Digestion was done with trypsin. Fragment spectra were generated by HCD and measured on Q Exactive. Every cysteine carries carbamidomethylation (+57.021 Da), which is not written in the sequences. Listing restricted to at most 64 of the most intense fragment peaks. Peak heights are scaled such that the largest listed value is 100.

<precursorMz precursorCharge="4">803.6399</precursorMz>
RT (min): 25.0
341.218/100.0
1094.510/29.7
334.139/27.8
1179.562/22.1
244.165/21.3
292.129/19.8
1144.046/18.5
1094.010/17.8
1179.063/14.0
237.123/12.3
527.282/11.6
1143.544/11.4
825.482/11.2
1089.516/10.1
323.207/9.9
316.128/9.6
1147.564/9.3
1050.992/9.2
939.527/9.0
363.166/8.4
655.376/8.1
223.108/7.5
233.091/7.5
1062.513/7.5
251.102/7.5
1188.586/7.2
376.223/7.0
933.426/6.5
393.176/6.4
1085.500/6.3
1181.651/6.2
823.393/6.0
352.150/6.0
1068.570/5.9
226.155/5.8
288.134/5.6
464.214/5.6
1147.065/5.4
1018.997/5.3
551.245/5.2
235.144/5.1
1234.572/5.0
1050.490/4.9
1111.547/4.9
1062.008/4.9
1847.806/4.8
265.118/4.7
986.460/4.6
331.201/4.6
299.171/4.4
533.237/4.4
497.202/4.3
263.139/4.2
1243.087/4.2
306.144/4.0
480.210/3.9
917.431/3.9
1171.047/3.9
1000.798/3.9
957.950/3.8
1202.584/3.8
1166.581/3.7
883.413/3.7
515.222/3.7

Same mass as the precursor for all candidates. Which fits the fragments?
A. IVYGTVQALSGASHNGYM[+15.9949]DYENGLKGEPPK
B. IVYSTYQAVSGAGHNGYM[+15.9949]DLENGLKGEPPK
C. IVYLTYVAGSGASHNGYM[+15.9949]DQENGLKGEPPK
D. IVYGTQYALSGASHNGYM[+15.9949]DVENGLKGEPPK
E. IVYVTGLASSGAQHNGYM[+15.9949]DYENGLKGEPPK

B (IVYSTYQAVSGAGHNGYM[+15.9949]DLENGLKGEPPK).

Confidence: near certain, 99%
Peak annotations: 223.11 (int(YS-CO)) | 226.16 (y2-H2O+) | 233.09 (int(YS-H2O)) | 235.14 (int(VY-CO)) | 237.12 (int(TY-CO)) | 244.17 (y2+) | 251.10 (int(YS)) | 263.14 (int(VY)) | 265.12 (int(TY)) | 292.13 (int(YQ)) | 299.17 (int(QAV)) | 323.21 (y3-H2O+) | 334.14 (int(YST-H2O)) | 341.22 (y3+) | 352.15 (int(YST)) | 363.17 (int(YQA)) | 376.22 (b3+) | 393.18 (int(TYQ)) | 464.21 (int(TYQA)) | 480.21 (int(STYQ)) | 527.28 (y5+) | 655.38 (y6+) | 823.39 (y15-H2O++) | 825.48 (y8+) | 883.41 (y25+++) | 939.53 (y9+) | 957.95 (y17++) | 986.46 (y18++) | 1050.49 (y20++) | 1050.99 (y20++ isotope) | 1062.01 (y21-CH4SO++) | 1062.51 (y21-CH4SO++ isotope) | 1068.57 (y10+) | 1085.50 (y21-NH3++) | 1094.01 (y21++) | 1094.51 (y21++ isotope) | 1111.55 (y22-CH4SO++) | 1143.54 (y22++) | 1144.05 (y22++ isotope) | 1147.07 (y23-CH4SO++) | 1147.56 (y23-CH4SO++ isotope) | 1179.06 (y23++) | 1179.56 (y23++ isotope) | 1181.65 (y11+) | 1234.57 (y24-NH3++) | 1243.09 (y24++)